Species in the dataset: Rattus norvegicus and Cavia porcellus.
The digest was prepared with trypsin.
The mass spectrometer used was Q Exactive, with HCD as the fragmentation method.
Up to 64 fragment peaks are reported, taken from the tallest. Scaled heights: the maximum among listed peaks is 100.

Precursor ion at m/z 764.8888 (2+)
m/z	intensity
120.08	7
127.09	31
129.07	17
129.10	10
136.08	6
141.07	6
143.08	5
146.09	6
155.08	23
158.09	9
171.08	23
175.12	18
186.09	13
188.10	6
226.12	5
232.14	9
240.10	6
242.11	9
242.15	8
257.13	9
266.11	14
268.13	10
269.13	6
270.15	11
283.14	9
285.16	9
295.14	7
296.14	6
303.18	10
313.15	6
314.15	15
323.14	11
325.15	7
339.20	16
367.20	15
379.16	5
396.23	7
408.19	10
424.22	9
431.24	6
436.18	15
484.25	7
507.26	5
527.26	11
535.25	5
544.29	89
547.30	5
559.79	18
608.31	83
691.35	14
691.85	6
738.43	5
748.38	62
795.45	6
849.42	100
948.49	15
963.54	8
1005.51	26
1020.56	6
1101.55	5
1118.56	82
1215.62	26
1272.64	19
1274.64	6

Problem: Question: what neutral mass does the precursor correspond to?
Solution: Neutral mass: 1527.763 Da; formula: (m/z − 1.00728) × 2.

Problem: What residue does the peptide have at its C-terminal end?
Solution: It is arginine (R).

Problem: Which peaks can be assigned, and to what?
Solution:
175.12: y1 +R
232.14: y2 +G
303.18: y3 +A
431.24: y5 +GA
544.29: y6 +P[Oxidation]
691.35: y7 +F
748.38: y8 +G
849.42: y9 +T
948.49: y10 +V
1005.51: y11 +G
1118.56: y12 +P[Oxidation]
559.79: y12(2+)
1215.62: y13 +P
608.31: y13(2+)
1272.64: y14 +G
129.07: b2 +GA
257.13: b3 +Q
314.15: b4 +G
158.09: y1-NH3
527.26: y6-NH3
691.85: y15-H2O(2+)
240.10: b3-NH3
296.14: b4-H2O
127.09: GP-CO internal
143.08: AA internal
155.08: GP internal
171.08: P[Oxidation]G internal
186.09: QG internal
242.11: P[Oxidation]GA internal
268.13: GPP[Oxidation] internal
270.15: P[Oxidation]GV internal
283.14: QGP internal
313.15: P[Oxidation]GAA internal
325.15: GPP[Oxidation]G internal
367.20: PP[Oxidation]GV internal
120.08: immonium F

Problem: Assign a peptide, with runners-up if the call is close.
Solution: GAQGPP[Oxidation]GVTGFP[Oxidation]GAAGR
Estimated probability: 0.90
Also possible: none in contention

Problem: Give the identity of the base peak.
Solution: The peak at m/z 849.42 is assigned to y9, which represents the last 9 residues (TGFPGAAGR), charge 1+.